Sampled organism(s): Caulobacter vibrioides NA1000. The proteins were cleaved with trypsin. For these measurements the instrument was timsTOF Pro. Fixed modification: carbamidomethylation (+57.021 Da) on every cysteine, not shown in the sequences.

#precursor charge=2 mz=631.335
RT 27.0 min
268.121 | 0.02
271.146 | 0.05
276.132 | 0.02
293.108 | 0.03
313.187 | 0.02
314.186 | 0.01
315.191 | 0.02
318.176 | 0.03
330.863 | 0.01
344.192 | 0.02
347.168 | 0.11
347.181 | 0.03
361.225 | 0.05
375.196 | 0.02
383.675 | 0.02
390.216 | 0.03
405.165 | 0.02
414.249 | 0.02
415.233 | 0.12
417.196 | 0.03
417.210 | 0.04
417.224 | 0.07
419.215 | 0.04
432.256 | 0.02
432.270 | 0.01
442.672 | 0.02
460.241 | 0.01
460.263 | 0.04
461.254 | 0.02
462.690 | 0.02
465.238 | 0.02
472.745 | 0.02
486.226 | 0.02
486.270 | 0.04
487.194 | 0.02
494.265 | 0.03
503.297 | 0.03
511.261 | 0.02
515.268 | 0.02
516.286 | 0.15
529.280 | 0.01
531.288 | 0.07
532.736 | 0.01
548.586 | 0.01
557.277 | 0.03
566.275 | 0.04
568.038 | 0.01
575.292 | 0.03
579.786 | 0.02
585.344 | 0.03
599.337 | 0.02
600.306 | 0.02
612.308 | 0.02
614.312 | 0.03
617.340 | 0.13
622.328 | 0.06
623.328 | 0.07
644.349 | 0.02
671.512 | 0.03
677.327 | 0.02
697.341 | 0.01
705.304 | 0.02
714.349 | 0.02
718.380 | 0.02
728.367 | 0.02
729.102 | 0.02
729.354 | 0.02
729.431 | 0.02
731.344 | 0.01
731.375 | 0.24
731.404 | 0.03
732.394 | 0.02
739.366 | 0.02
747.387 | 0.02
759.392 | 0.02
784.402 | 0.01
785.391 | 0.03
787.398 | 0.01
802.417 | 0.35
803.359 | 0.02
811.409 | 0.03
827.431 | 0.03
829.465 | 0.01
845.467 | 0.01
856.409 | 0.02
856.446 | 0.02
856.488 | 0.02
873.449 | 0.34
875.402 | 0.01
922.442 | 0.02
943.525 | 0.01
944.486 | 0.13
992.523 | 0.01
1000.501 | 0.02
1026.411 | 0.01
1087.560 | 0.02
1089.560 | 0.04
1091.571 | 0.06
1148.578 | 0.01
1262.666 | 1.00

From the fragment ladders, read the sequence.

The precursor ion (m/z 631.335, charge 2+) has a neutral mass of 1260.655 Da.

y series | from C-terminus | start H2O + H+ (19.018):
y? 417.224: +398.206 = an unresolved gap
y? 516.286: +99.062 = V
y? 617.340: +101.054 = T
y? 731.375: +114.035 = N
y? 802.417: +71.042 = A
y? 873.449: +71.032 = A
y? 944.486: +71.037 = A
y? 1091.571: +147.085 = F
y? 1148.578: +57.007 = G
Going from the last y ion to the whole peptide (MH+): 113.08 = L/I

Starting from a proton (1.007), the b series reads from the N-terminus:
b? 318.176: +317.169 = an unresolved gap
b? 460.263: +142.087 = maybe A + A
b? 531.288: +71.025 = A
b? 845.467: +314.179 = a gap that could be K + W
b? 1087.560: +242.093 = a gap that could be N + Q
Last b -> MH+ - H2O (whole peptide): 156.09 = R

Together the steps give LGFAAANTV<242.093>R, with each open stretch written as its mass. I and L are not distinguished.

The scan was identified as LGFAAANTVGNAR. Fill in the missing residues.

GNA weighs 242.102, for the gap of 242.093.
Calculated mass 1260.657 Da; observed 1260.655 Da.

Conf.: 99%
Labelled peaks: GFA internal (276.13); b3 (318.18); y4 (417.22); a5 (432.26); b5 (460.26); y10++ (472.75); a6 (503.30); y5 (516.29); b6 (531.29); y12-NH3++ (566.28); y6-H2O (599.34); y6-NH3 (600.31); y6 (617.34); precursor-H2O++ (622.33); y7-NH3 (714.35); b8-H2O (728.37); b8-NH3 (729.35); y7 (731.38); y8-H2O (784.40); y8-NH3 (785.39); y8 (802.42); b9-H2O (827.43); b9 (845.47); y9 (873.45); y10 (944.49); b12 (1087.56); y11 (1091.57); y12 (1148.58)